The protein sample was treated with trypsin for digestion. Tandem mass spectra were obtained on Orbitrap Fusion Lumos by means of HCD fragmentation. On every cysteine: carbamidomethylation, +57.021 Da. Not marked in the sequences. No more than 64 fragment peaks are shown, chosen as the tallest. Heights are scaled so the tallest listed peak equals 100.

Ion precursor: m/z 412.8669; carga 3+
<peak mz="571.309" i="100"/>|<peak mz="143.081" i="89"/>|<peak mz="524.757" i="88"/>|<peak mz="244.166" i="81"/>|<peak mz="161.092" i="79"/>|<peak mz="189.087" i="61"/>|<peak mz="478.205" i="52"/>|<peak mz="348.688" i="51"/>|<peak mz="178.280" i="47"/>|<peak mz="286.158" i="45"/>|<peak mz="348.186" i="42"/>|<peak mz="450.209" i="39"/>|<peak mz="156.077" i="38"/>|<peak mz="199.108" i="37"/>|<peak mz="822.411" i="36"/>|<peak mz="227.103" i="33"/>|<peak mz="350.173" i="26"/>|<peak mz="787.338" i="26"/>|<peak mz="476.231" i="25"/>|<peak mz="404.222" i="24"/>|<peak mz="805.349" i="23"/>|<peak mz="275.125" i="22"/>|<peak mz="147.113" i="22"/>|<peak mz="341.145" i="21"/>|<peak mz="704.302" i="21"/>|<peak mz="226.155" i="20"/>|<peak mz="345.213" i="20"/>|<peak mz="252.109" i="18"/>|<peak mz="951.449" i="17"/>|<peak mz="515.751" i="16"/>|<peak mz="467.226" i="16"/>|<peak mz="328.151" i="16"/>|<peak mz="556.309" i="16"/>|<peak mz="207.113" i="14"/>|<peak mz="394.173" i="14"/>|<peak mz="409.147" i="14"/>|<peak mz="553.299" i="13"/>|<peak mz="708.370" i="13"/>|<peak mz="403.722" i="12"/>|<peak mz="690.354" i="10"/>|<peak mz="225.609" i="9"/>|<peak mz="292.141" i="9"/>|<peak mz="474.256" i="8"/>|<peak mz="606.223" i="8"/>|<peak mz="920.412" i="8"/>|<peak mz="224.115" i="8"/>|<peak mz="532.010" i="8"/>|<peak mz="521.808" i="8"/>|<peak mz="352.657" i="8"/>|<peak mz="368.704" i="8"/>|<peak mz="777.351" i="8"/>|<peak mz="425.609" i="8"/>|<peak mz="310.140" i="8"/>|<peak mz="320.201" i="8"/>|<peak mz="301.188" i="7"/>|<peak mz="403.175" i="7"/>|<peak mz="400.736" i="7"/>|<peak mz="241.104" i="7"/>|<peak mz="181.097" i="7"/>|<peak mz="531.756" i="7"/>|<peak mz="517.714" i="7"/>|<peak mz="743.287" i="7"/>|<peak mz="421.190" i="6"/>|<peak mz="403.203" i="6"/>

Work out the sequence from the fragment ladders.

Precursor record: m/z 412.8669 | charge 3+ | neutral mass 1235.579 Da.

Take water plus a proton (19.018) as the start and read the y series from the C-terminus:
y1 147.113: +128.095 = K
y2 244.166: +97.053 = P
y3 345.213: +101.047 = T
y4 474.256: +129.043 = E
y5 571.309: +97.053 = P
y6 708.370: +137.061 = H
y7 822.411: +114.041 = N
y8 951.449: +129.038 = E
MH+ minus the last y ion: 285.14 = a gap that may be E + R, or V + W (this step gives no order)

Result: (285.14 Da)ENHPETPK, incomplete where a mass is shown.

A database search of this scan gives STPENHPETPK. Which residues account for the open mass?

The gap of 285.14 is STP, calculated 285.132.
The peptide's calculated mass is 1235.578 Da.

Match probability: 99%
Peak labels: 147.113: y1, 244.166: y2, 345.213: y3, 474.256: y4, 571.309: y5, 286.158: y5++, 708.370: y6, 822.411: y7, 951.449: y8, 476.231: y8++, 524.757: y9++, 350.173: y9+++, 189.087: b2, 226.155: y2-H2O, 553.299: y5-H2O, 690.354: y6-H2O, 467.226: y8-H2O++, 515.751: y9-H2O++, 161.092: a2, 181.097: TP-H2O internal, 199.108: TP internal, 224.115: NH-CO internal, 227.103: PE internal, 252.109: NH internal, 310.140: TPE-H2O internal, 328.151: TPE internal, 341.145: PEN internal, 478.205: PENH internal, 704.302: PENHPE internal